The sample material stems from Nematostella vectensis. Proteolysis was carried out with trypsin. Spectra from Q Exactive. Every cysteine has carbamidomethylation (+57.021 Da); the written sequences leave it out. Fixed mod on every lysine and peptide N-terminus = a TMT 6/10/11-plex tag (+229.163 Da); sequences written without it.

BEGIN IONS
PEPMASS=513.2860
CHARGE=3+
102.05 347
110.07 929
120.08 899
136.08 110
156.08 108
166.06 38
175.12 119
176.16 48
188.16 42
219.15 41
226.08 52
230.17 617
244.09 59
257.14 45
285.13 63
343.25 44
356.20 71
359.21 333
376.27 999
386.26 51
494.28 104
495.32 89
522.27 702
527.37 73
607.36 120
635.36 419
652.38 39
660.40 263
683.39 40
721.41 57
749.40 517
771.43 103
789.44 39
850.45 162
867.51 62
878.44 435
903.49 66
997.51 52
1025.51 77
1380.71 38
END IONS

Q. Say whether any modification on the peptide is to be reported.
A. The answer is no.

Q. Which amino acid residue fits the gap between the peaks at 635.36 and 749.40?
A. Delta = 114.04; match: asparagine (N) (residue mass 114.04).

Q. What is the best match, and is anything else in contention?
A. EYINEFHK
Estimated confidence: 0.99

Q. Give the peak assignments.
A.
  102.05 imm(E)
  110.07 imm(H)
  120.08 imm(F)
  136.08 imm(Y)
  226.08 internal NE-H2O
  230.17 intact tag
  244.09 internal NE
  257.14 internal FH-CO
  285.13 internal FH
  359.21 b1
  376.27 y1
  494.28 a2
  495.32 y2-H2O
  522.27 b2
  607.36 a3
  635.36 b3
  660.40 y3
  721.41 a4
  749.40 b4
  771.43 y4-H2O
  789.44 y4
  850.45 a5
  878.44 b5
  903.49 y5
  997.51 a6
  1025.51 b6

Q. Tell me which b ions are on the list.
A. b1, b2, b3, b4, b5 and b6.

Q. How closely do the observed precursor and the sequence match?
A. Referenced to the computed m/z of 513.2854, the error is +1.3 ppm.